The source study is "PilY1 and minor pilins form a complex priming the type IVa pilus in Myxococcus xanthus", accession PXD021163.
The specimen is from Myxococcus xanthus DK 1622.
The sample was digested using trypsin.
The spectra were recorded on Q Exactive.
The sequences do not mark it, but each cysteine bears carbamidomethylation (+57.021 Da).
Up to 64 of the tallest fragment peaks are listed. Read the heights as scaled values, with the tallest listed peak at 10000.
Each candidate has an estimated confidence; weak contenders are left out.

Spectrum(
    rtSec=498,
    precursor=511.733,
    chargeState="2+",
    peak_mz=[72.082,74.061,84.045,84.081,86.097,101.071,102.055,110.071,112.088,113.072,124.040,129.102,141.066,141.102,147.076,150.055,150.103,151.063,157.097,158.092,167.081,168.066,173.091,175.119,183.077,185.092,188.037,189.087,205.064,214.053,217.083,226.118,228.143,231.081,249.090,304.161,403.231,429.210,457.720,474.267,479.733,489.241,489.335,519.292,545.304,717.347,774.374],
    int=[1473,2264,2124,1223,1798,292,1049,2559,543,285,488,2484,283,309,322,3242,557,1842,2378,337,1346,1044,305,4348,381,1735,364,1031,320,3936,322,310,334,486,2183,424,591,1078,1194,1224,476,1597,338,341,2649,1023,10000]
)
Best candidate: TM[Oxidation]GGDAAVER
Confidence: 0.99
Molecular formula: C39H67N13O17S | Monoisotopic mass: 1021.4499 Da | Protein: TIGR02265 family protein (MXAN_7352, Q1CVW3) | Protein positions: 39-48
Interpreted peaks:
| m/z | ion |
|---|---|
| 72.082 | immonium V |
| 74.061 | a1 |
| 84.045 | immonium E-H2O |
| 102.055 | immonium E |
| 112.088 | immonium R-NH3 |
| 158.092 | y1-NH3 |
| 175.119 | y1 |
| 185.092 | b2-CH4SO |
| 205.064 | internal M[Oxidation]G |
| 231.081 | b2-H2O |
| 249.090 | b2 |
| 304.161 | y2 |
| 403.231 | y3 |
| 474.267 | y4 |
| 479.733 | precursor-CH4SO++ |
| 545.304 | y5 |
| 717.347 | y7 |
| 774.374 | y8 |